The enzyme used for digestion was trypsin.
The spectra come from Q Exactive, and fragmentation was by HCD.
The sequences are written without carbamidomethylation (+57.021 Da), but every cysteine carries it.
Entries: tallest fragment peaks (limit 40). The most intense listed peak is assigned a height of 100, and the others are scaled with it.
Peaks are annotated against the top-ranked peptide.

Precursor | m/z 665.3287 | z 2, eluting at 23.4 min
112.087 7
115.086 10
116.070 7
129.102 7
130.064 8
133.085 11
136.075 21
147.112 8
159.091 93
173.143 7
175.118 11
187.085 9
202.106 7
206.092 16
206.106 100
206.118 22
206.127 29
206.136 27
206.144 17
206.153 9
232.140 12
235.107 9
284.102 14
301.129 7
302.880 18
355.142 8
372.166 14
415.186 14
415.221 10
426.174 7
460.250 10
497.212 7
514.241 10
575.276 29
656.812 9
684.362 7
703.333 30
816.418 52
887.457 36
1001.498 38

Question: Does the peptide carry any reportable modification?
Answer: Negative.

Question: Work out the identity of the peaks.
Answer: y1 +R 175.118; y2 +G 232.140; y4 +EV 460.250; y5 +D 575.276; y6 +Q 703.333; y7 +L 816.418; y8 +A 887.457; y9 +N 1001.498; b5 514.241; b4-NH3 426.174; b5-NH3 497.212; a2 115.086; precursor-NH3++ 656.812; internal WN 301.129; internal AWN 372.166; imm R-NH3 112.087; imm W 159.091

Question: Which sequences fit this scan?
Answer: AAWNALQDEVGR
P(correct): 0.99